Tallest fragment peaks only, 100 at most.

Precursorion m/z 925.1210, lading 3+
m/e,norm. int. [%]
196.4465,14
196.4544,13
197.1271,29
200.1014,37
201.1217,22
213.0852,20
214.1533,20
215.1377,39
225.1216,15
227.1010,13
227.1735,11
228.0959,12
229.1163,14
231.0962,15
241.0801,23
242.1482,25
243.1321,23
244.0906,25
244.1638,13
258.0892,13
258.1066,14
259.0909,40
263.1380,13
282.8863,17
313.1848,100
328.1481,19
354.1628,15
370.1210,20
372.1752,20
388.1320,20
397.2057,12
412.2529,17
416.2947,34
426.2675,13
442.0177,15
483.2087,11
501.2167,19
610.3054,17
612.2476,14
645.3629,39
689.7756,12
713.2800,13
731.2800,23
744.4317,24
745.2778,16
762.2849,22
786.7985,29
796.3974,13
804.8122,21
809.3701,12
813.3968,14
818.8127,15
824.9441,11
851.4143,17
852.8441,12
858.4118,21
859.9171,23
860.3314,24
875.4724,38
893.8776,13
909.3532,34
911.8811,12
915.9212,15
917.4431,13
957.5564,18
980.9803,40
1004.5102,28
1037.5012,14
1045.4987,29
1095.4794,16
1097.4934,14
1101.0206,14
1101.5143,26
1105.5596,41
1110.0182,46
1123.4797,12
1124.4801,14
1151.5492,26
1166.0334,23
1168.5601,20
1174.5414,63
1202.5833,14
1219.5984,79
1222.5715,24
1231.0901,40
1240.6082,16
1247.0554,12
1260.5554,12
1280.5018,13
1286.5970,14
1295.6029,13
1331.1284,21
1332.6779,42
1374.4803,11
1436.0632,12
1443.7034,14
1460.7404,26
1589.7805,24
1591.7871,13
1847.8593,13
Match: IAQLEEELEEEQINTEMVNDRLK
Probability correct: 0.98
Mods: none; Chemical formula: C116H193N31O45S; Error: -2.7 ppm; Matched intensity: 60%; Organism: Sparus aurata; Measured neutral mass: 2772.341 Da; Order not fixed by the main ion series: I1-Q3, N19-D20, R21-K23
Matched peaks: {"313.1848": "b3", "1219.5984": "y10", "1174.5414": "y19 2+", "1110.0182": "y18 2+", "1332.6779": "y11", "1105.5596": "y9", "259.0909": "int EE", "1231.0901": "y20 2+", "980.9803": "y16 2+", "215.1377": "int LE-CO", "645.3629": "y5", "875.4724": "y7", "200.1014": "int AQ", "416.2947": "y3", "1045.4987": "y17 2+", "1004.5102": "y8", "1460.7404": "y12", "1101.5143": "y18-NH3 2+", "242.1482": "int QL", "744.4317": "y6", "1222.5715": "y20-NH3 2+", "1589.7805": "y13", "1166.0334": "y19-NH3 2+", "241.0801": "int EE-H2O", "243.1321": "int LE", "859.9171": "y14 2+", "370.1210": "int EEE-H2O", "388.1320": "int EEE", "372.1752": "int LEE", "214.1533": "int QL-CO", "213.0852": "int TE-H2O", "501.2167": "int LEEE", "610.3054": "y10 2+", "231.0962": "int TE", "354.1628": "int LEE-H2O", "225.1216": "int LE-H2O", "915.9212": "y15-NH3 2+", "1443.7034": "y12-NH3", "1286.5970": "y21-NH3 2+", "1037.5012": "b9-H2O", "813.3968": "b7", "258.1066": "int EQ", "1101.0206": "y18-H2O 2+", "1202.5833": "y10-NH3", "1295.6029": "b11-H2O", "426.2675": "b4", "1847.8593": "y15"}

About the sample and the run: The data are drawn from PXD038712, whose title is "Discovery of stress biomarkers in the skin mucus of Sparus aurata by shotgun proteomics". organism=Sparus aurata. Experimental condition: material: skin mucus; treatment: hypoxia. Digestion enzyme: trypsin. The measurements were made on Q Exactive.